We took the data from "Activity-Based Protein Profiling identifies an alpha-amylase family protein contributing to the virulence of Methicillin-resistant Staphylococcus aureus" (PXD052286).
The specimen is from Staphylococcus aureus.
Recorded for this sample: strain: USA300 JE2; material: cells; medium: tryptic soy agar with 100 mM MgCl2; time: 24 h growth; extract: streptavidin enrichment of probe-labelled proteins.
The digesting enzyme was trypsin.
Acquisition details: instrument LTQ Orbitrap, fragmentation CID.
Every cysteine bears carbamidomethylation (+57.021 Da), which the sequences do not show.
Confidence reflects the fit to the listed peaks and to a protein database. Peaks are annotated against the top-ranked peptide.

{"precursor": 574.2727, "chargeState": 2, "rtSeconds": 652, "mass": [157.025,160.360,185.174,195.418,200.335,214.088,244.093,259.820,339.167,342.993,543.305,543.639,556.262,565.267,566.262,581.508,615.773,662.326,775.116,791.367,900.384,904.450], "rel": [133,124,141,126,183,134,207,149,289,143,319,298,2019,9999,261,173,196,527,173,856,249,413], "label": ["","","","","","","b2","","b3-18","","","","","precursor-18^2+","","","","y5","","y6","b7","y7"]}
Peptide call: ENIENYHTK
Posterior probability: 0.99
Mods: none
Mass error: +0.3 ppm
Share of listed intensity explained: 73%
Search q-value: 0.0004
Precursor neutral mass: 1146.531 Da